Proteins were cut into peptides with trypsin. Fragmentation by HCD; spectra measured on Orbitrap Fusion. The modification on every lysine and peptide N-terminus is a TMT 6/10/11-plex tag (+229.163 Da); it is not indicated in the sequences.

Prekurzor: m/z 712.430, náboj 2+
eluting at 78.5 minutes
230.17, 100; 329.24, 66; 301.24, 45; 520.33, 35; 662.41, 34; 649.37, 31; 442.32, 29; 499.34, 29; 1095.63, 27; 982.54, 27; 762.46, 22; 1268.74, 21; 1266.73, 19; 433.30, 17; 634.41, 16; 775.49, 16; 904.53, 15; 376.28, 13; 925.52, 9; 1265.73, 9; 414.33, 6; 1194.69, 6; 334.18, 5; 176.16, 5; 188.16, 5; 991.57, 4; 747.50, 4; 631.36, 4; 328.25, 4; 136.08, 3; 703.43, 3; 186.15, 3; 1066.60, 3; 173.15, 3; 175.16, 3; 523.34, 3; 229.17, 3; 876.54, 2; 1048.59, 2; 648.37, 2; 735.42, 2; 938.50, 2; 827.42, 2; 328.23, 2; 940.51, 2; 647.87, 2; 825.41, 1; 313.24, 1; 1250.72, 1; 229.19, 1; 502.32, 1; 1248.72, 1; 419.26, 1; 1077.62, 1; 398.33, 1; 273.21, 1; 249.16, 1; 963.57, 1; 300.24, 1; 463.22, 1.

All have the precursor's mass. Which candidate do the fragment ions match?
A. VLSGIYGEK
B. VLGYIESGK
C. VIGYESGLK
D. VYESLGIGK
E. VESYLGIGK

B

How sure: 0.99
Peak annotations: 136.08 = Imm-Y, 230.17 = whole tag, 301.24 = a1, 329.24 = b1, 334.18 = internal-LGY, 376.28 = y1, 414.33 = a2, 433.30 = y2, 442.32 = b2, 463.22 = internal-GYIE, 499.34 = b3, 502.32 = y3-H2O, 520.33 = y3, 631.36 = y4-H2O, 634.41 = a4, 649.37 = y4, 662.41 = b4, 703.43 = precursor-H2O++, 747.50 = a5, 762.46 = y5, 775.49 = b5, 876.54 = a6, 904.53 = b6, 925.52 = y6, 963.57 = a7, 982.54 = y7, 991.57 = b7, 1048.59 = b8, 1077.62 = y8-H2O, 1095.63 = y8